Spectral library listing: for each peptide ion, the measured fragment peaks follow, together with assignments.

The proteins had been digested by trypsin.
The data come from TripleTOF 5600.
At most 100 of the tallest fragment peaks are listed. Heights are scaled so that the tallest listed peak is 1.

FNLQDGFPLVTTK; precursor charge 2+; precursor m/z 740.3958
(120.080,0.09) immonium F
(217.094,0.04)
(242.152,0.05)
(245.102,0.04)
(248.165,0.04) y2
(262.118,0.18) b2
(310.217,0.04)
(340.151,0.04)
(349.209,0.20) y3
(375.202,0.11) b3
(393.246,0.04)
(420.188,0.04)
(509.269,0.04)
(609.841,0.04) y11++
(610.358,0.04)
(658.415,0.33) y6
(684.368,0.04)
(731.897,0.04) precursor-NH3++
(805.326,0.05)
(805.478,0.09) y7
(822.386,0.09) b7
(862.511,0.16) y8
(977.522,0.20) y9
(1032.512,0.07) b9
(1088.606,0.06)
(1105.588,0.22) y10
(1131.607,0.04)
(1218.656,0.16) y11
(1343.694,0.05)
(1479.783,1.00) precursor
Conf.: secure, 99%

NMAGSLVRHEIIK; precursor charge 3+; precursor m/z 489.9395
(104.050,0.16) immonium M
(110.072,0.09) immonium H
(112.086,0.09) immonium R-NH3
(147.110,0.09) y1
(170.094,0.28)
(218.094,0.30) a2
(229.063,0.14) b2-NH3
(246.091,0.11) b2
(265.061,0.12)
(283.078,0.11)
(317.129,0.09) b3
(361.209,0.07)
(390.206,0.10)
(464.583,0.11)
(468.259,0.18)
(484.264,0.14) precursor-NH3+++
(513.316,0.07)
(547.831,0.10) y9++
(584.360,0.21)
(611.899,0.09)
(650.381,0.14)
(677.398,0.21) y12++
(693.432,0.07)
(721.403,0.22)
(726.391,0.05)
(735.398,0.07)
(751.418,0.07)
(779.402,0.05)
(780.412,0.05)
(795.465,0.07)
(822.463,0.14)
(849.485,0.05)
(850.448,0.24)
(850.454,0.21)
(851.470,0.05)
(892.489,0.07)
(894.562,0.07) y7
(947.522,0.05)
(963.541,0.18)
(1005.596,0.07)
(1029.490,0.07)
(1048.642,0.05)
(1076.611,0.07)
(1094.549,0.05)
(1151.684,0.65) y10
(1222.717,1.00) y11
(1231.735,0.07)
(1363.763,0.18)
Conf.: probable, 95%

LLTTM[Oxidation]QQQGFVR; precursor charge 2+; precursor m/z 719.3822
(175.114,0.06)
(199.172,0.03)
(206.097,0.02)
(222.116,0.02)
(227.173,0.03) b2
(252.106,0.02)
(255.154,0.02)
(274.187,0.02) y2
(310.218,0.02) b3-H2O
(352.169,0.02)
(381.174,0.02)
(385.248,0.02)
(397.081,0.02)
(421.250,0.03) y3
(431.258,0.02)
(478.274,0.10) y4
(555.764,0.03) y9++
(556.282,0.03)
(606.300,0.08) y10++
(606.338,0.09) y5
(710.875,0.05) precursor-NH3++
(717.094,0.03)
(734.394,0.06) y6
(734.455,0.02)
(814.421,0.02) b7-H2O
(862.426,0.07)
(862.467,0.13) y7
(873.522,0.02)
(907.434,0.02)
(945.496,0.07) y8-CH4SO
(960.484,0.03) b8
(1009.491,0.11) y8
(1009.503,0.03)
(1037.536,0.02)
(1046.548,0.03)
(1057.612,0.03)
(1075.534,0.02)
(1110.512,0.02)
(1110.572,0.05)
(1147.583,0.10) y10-CH4SO
(1149.546,0.03)
(1164.547,0.02)
(1194.611,0.02)
(1211.575,0.05) y10
(1211.627,0.05)
(1212.602,0.04)
(1300.666,0.02)
(1437.727,0.73)
(1437.764,1.00)
Conf.: secure, 99%

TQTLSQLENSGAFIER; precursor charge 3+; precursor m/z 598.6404
(110.072,0.17)
(119.081,0.08)
(129.101,0.20)
(157.101,0.09)
(159.115,0.18)
(175.120,0.12) y1
(177.129,0.09)
(185.092,0.10)
(200.138,0.10)
(216.103,0.08)
(216.139,0.10)
(230.113,0.31) b2
(256.155,0.08)
(269.124,0.08)
(272.132,0.10)
(274.133,0.07)
(280.168,0.07)
(313.151,0.15) b3-H2O
(329.187,0.10)
(331.158,0.12) b3
(339.205,0.07)
(345.225,0.09)
(346.220,0.07)
(357.215,0.09)
(369.205,0.07)
(385.206,0.08)
(386.198,0.07)
(417.248,0.18) y3
(426.240,0.08) b4-H2O
(440.228,0.10)
(444.246,0.08) b4
(451.233,0.21)
(458.321,0.08)
(495.262,0.07)
(529.350,0.18)
(530.345,0.28)
(551.295,0.10)
(564.301,0.13)
(564.336,0.15)
(565.989,0.10)
(568.318,0.12)
(592.638,0.12) precursor-H2O+++
(593.298,0.10)
(601.855,0.08)
(621.345,0.09)
(635.353,0.25) y5
(641.334,0.16) b6-H2O
(658.377,0.18)
(658.407,0.17)
(659.306,0.17)
(659.392,0.53)
(692.371,0.55) y6
(744.769,0.08)
(748.424,0.18)
(772.425,0.10) b7
(779.398,0.25) y7
(779.420,0.21)
(784.417,0.08)
(795.457,1.00)
(796.435,0.13)
(796.489,0.08)
(797.447,0.21)
(861.493,0.08)
(861.975,0.08)
(875.453,0.10) y8-H2O
(876.423,0.17) y8-NH3
(893.460,0.61) y8
(894.445,0.12)
(895.522,0.25)
(897.508,0.12)
(899.516,0.08)
(901.471,0.09) b8
(968.062,0.07)
(968.552,0.08)
(997.574,0.18)
(1004.526,0.13)
(1005.467,0.15) y9-NH3
(1007.575,0.12)
(1008.625,0.07)
(1009.598,0.07)
(1022.481,0.21) y9
(1079.667,0.08)
(1080.650,0.10)
(1102.546,0.15) b10
(1117.591,0.07)
(1133.645,0.08)
(1149.701,0.10)
(1150.686,0.08)
(1151.673,0.15)
(1191.892,0.12)
(1245.595,0.08)
(1263.681,0.12)
(1279.721,0.18)
(1280.698,0.07)
(1546.861,0.10)
(1608.879,0.10)
(1695.951,0.17)
(1757.896,0.10)
(2005.159,0.23)
(2005.168,0.17)
Conf.: secure, 99%